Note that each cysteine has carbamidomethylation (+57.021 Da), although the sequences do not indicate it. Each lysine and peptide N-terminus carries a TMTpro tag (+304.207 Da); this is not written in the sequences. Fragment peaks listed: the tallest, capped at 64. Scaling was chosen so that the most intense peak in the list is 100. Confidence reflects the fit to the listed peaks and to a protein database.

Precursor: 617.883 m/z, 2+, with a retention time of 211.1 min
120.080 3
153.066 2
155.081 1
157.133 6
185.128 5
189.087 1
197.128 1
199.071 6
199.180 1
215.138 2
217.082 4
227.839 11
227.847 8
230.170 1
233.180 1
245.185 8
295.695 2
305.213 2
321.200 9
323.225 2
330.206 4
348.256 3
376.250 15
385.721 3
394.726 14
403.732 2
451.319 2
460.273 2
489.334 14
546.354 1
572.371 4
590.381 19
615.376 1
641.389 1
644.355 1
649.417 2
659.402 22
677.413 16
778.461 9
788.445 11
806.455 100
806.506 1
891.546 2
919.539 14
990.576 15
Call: ALTSEIALL
Probability: 0.99
Other candidates: -
PTMs: only the fixed ones
Chemical formula: C50[13C]7H100N10[15N]2O17
Theoretical neutral mass: 1233.7505 Da
Share of listed intensity explained: 79%
Backbone bonds with an ion: 7 of 8
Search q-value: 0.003
Protein's organism: Homo sapiens
Specificity: one end was not made by the enzyme
Order taken from the database: none
Marked peaks: 157.133 int IA-CO | 185.128 int IA | 189.087 int TS | 197.128 int LT-H2O | 199.071 int SE-H2O | 215.138 int LT | 217.082 int SE | 245.185 y2 | 305.213 whole tag | 348.256 a1 | 376.250 b1 | 489.334 b2 | 572.371 b3-H2O | 590.381 b3 | 649.417 a4 | 659.402 b4-H2O | 677.413 b4 | 778.461 a5 | 788.445 b5-H2O | 806.455 b5 | 891.546 a6 | 919.539 b6 | 990.576 b7

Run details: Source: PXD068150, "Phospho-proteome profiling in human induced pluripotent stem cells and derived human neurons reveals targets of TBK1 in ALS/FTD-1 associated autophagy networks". The biological material was derived from Homo sapiens. Digestion: trypsin. Peptide fragmentation: HCD.